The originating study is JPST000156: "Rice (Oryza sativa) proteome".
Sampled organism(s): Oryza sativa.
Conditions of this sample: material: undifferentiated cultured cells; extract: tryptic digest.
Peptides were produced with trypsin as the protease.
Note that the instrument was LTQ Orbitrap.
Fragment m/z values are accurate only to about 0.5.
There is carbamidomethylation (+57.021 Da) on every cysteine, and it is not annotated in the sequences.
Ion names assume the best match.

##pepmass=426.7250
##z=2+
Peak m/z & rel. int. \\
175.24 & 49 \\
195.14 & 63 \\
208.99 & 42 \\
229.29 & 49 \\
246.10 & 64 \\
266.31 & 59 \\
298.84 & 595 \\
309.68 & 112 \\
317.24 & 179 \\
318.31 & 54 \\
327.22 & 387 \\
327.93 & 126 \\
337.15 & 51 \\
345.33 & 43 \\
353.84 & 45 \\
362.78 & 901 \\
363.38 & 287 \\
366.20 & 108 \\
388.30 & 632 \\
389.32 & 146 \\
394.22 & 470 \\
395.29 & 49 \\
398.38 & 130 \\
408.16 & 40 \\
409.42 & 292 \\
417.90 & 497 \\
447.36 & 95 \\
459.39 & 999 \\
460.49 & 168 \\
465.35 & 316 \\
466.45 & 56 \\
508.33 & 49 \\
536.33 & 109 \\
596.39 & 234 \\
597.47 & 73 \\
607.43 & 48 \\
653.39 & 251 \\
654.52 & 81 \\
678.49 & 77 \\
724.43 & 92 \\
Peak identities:
y1 +R 175.24
y2 +A 246.10
y3 +A 317.24
y4 +A 388.30
y5 +A 459.39
y6 +H 596.39
y6²⁺ 298.84
y7 +G 653.39
y7²⁺ 327.22
y8 +A 724.43
y8²⁺ 362.78
y9²⁺ +A 398.38
b5 394.22
b6 +A 465.35
b7 +A 536.33
b8 +A 607.43
b9 +A 678.49
b6-H2O 447.36
a5 366.20
a7 508.33
parent-H2O²⁺ 417.90
y4 M+1 389.32
b5 M+1 395.29
y5 M+1 460.49
b6 M+1 466.45
y6 M+1 597.47
y7 M+1 654.52
Assignment: GAAGHAAAAR [very strong, 99%]
Modified residues: none | Chemical formula: C34H57N15O11 | Bond coverage: 9 of 9 | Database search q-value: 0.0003 | Order not shown by the fragments: none